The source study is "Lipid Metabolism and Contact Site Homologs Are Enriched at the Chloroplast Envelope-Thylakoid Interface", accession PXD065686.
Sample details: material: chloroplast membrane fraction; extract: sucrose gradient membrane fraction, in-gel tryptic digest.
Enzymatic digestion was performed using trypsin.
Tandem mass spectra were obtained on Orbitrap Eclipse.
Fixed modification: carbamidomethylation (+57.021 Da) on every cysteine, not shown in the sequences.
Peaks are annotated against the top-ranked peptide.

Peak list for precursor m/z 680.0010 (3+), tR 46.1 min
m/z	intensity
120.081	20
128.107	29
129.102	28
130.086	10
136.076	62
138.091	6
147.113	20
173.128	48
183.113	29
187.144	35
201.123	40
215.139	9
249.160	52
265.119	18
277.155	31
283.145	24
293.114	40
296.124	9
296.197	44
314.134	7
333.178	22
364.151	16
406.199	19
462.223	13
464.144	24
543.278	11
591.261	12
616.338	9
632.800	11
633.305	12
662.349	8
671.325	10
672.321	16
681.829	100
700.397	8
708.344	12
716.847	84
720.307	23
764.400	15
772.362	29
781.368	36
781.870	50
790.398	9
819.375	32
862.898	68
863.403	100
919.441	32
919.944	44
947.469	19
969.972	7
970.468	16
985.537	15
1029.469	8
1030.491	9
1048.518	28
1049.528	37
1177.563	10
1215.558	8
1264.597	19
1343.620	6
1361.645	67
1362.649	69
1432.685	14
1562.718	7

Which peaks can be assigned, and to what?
{"y1-H2O": 129.102, "y1-NH3": 130.086, "Imm-Y": 136.076, "y1": 147.113, "a2": 173.128, "b2-H2O": 183.113, "internal-TL-CO": 187.144, "b2": 201.123, "internal-TL": 215.139, "internal-LY-CO": 249.160, "internal-YE-CO": 265.119, "internal-LY": 277.155, "internal-YE": 293.114, "internal-PSE-H2O": 296.124, "b3-H2O": 296.197, "internal-PSE": 314.134, "y3": 333.178, "internal-YEA": 364.151, "internal-LYE": 406.199, "y4": 462.223, "internal-PSETK": 543.278, "y5": 591.261, "y11 2+": 632.800, "y11 2+ iso1": 633.305, "y12-H2O 2+": 672.321, "y13 2+": 716.847, "y6": 720.307, "y14-H2O 2+": 772.362, "y14 2+": 781.368, "y14 2+ iso1": 781.870, "y7": 819.375, "y15 2+": 862.898, "y15 2+ iso1": 863.403, "y16 2+": 919.441, "y16 2+ iso1": 919.944, "y8": 947.469, "y17 2+": 969.972, "y17 2+ iso1": 970.468, "y9": 1048.518, "y9 iso1": 1049.528, "y10": 1177.563, "y11": 1264.597, "y12": 1361.645, "y12 iso1": 1362.649, "y13": 1432.685}

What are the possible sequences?
VTLYEAPSETKVEEEGEK (very high)

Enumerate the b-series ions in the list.
b2.

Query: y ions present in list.
y1, y3, y4, y5, y6, y7, y8, y9, y10, y11, y12, y13, y14, y15, y16 and y17.

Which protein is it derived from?
Dehydrin (KIW84_050139, A0A9D5AE83, Pisum sativum), residues 56 to 73; number of other genes with the same peptide: 1.

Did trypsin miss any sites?
1: after K11.